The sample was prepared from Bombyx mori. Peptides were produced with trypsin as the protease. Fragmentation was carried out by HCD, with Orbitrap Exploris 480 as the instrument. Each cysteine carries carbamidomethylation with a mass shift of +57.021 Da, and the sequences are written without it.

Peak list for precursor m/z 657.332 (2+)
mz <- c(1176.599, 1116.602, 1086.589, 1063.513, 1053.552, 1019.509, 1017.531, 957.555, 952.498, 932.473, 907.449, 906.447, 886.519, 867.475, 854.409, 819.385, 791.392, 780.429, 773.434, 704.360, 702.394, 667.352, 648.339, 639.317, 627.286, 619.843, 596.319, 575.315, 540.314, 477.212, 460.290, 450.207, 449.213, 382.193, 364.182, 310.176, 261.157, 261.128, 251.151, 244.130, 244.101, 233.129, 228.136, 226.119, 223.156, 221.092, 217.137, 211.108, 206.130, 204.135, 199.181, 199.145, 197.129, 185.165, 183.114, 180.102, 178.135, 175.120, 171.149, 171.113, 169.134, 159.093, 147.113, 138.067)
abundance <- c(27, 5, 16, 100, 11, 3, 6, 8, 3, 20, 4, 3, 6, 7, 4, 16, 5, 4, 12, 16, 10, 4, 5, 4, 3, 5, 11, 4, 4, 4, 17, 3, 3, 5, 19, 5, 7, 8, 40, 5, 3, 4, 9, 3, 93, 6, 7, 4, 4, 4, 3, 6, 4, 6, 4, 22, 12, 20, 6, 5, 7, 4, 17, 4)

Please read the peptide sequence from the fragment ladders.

For precursor m/z 657.332 and charge 2+: neutral mass 1312.649 Da.

y ladder (C-terminus first), start = water + proton (19.018):
y1 175.120: +156.102 = R
y(n) 460.290: +285.170 = a gap, not read here
y(n) 575.315: +115.025 = D
y(n) 704.360: +129.045 = E
y(n) 819.385: +115.025 = D
y(n) 932.473: +113.088 = L/I
y(n) 1063.513: +131.040 = M
y(n) 1176.599: +113.086 = L/I
Difference between MH+ and the last y ion: 137.06 = H

Reading the b ions from the N-terminus, with a proton (1.007) as the start:
b2 251.151: +250.144 = a gap, perhaps H + L/I
b3 382.193: +131.042 = M

Reading, N- to C-terminus: HLMLDED[285.170 Da]R (unresolved stretches are given as masses). Each L may be isoleucine.

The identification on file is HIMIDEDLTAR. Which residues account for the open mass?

LTA weighs 285.169, for the gap of 285.170.
Whole peptide: calculated 1312.645 Da, measured 1312.649.

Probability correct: 0.99
Peak annotations: 175.12 -> y1, 460.29 -> y4, 575.32 -> y5, 704.36 -> y6, 819.39 -> y7, 932.47 -> y8, 1063.51 -> y9, 1176.60 -> y10, 251.15 -> b2, 382.19 -> b3, 364.18 -> b3-H2O, 223.16 -> a2